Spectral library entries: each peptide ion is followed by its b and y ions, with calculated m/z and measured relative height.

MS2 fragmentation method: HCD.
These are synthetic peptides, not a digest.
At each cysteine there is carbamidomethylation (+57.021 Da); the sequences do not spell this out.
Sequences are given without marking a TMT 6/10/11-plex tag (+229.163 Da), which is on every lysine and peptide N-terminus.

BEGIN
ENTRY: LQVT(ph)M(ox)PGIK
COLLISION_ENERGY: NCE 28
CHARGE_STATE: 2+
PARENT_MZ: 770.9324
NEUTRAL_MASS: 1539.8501
peak	M/Z	norm. int.	label
1	343.254	0.450	b1
2	376.276	0.810	y1
3	471.313	0.480	b2
4	489.360	0.090	y2
5	570.381	0.370	b3
6	643.434	1.000	y4
7	751.395	0.060	b4
8	790.469	0.540	y5
9	898.431	0.120	b5
10	1070.552	0.050	y7
11	1165.589	0.100	b8
END

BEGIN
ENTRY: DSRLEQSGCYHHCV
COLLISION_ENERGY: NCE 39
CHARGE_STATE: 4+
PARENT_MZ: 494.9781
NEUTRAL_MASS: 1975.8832
peak	M/Z	norm. int.	label
1	118.086	0.140	y1
2	276.621	0.040	y4++
3	278.117	0.380	y2
4	294.669	0.270	b3++
5	345.197	0.850	b1
6	351.211	0.150	b4++
7	415.176	0.450	y3
8	415.732	0.810	b5++
9	432.229	0.040	b2
10	479.761	0.570	b6++
11	521.579	0.050	b11+++
12	523.277	0.340	b7++
13	551.788	0.860	b8++
14	567.265	0.080	b12+++
15	620.609	0.050	b13+++
16	631.803	1.000	b9++
17	713.335	0.610	b10++
18	715.298	0.070	y5
19	781.865	0.480	b11++
20	830.457	0.040	b5
21	875.329	0.030	y6
22	932.350	0.030	y7
23	1262.600	0.050	b9
24	1425.663	0.070	b10
END

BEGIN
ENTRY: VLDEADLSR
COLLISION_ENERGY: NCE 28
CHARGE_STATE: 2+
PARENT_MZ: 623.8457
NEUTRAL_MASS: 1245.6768
peak	M/Z	norm. int.	label
1	175.119	0.240	y1
2	262.151	0.040	y2
3	329.239	0.290	b1
4	375.235	1.000	y3
5	442.323	0.100	b2
6	490.262	0.020	y4
7	557.350	0.440	b3
8	561.299	0.140	y5
9	686.392	0.130	b4
10	690.342	0.340	y6
11	757.429	0.040	b5
12	805.369	0.050	y7
13	872.456	0.490	b6
14	918.453	0.140	y8
15	985.540	0.070	b7
16	1072.572	0.060	b8
END

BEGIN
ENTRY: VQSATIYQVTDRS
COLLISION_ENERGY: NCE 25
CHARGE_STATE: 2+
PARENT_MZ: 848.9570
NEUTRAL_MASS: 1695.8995
peak	M/Z	norm. int.	label
1	262.151	1.000	y2
2	329.239	0.730	b1
3	377.178	0.040	y3
4	457.297	0.260	b2
5	478.226	0.080	y4
6	544.329	0.130	b3
7	577.294	0.040	y5
8	615.366	0.170	b4
9	705.353	0.070	y6
10	716.414	0.100	b5
11	796.436	0.560	b12++
12	829.498	0.260	b6
13	868.416	0.200	y7
14	981.500	0.040	y8
15	992.561	0.090	b7
16	1082.548	0.080	y9
17	1120.620	0.080	b8
18	1153.585	0.050	y10
19	1219.688	0.090	b9
20	1240.617	0.120	y11
21	1320.736	0.050	b10
22	1368.675	0.220	y12
23	1435.763	0.220	b11
END

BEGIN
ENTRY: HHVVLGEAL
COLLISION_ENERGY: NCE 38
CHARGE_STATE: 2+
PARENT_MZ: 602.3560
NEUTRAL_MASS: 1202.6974
peak	M/Z	norm. int.	label
1	132.102	0.178	y1
2	203.139	0.192	y2
3	351.716	0.863	b4++
4	367.229	0.425	b1
5	389.203	0.014	y4
6	408.258	0.192	b5++
7	436.769	0.219	b6++
8	501.290	0.137	b7++
9	502.287	0.055	y5
10	504.288	1.000	b2
11	536.809	0.041	b8++
12	603.356	0.849	b3
13	702.425	0.288	b4
14	815.509	0.068	b5
15	872.530	0.055	b6
16	1001.573	0.027	b7
END

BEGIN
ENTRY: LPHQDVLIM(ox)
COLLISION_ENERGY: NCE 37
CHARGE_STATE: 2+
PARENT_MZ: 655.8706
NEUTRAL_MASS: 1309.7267
peak	M/Z	norm. int.	label
1	166.053	0.100	y1
2	279.137	0.060	y2
3	343.254	0.060	b1
4	353.216	0.080	b4++
5	410.729	1.000	b5++
6	440.307	0.020	b2
7	460.264	0.270	b6++
8	516.806	0.050	b7++
9	577.366	0.110	b3
10	705.424	0.010	b4
11	820.451	0.100	b5
12	919.520	0.040	b6
13	1032.604	0.030	b7
END

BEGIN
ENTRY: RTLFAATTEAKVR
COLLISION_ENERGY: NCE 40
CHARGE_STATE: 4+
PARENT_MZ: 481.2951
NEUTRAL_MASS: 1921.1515
peak	M/Z	norm. int.	label
1	175.119	1.000	y1
2	193.639	0.080	b1++
3	244.163	0.050	b2++
4	274.187	0.040	y2
5	300.705	0.050	b3++
6	351.745	0.240	y4++
7	374.239	0.140	b4++
8	386.271	0.070	b1
9	409.758	0.210	b5++
10	416.266	0.070	y5++
11	445.276	0.190	b6++
12	466.790	0.130	y6++
13	495.800	0.180	b7++
14	517.314	0.250	y7++
15	546.324	0.090	b8++
16	550.331	0.230	b11+++
17	552.832	0.330	y8++
18	588.351	0.380	y9++
19	610.845	0.120	b9++
20	646.364	0.070	b10++
21	661.885	0.150	y10++
22	747.471	0.040	b4
23	818.509	0.050	b5
24	932.573	0.030	y6
END

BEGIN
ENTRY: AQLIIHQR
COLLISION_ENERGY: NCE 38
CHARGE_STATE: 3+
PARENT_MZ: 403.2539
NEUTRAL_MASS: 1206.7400
peak	M/Z	norm. int.	label
1	175.119	0.220	y1
2	220.622	0.170	y3++
3	277.164	0.030	y4++
4	301.207	0.220	b1
5	303.178	0.160	y2
6	429.266	1.000	b2
7	440.236	0.400	y3
8	542.350	0.500	b3
9	553.320	0.350	y4
10	655.434	0.090	b4
11	666.405	0.060	y5
END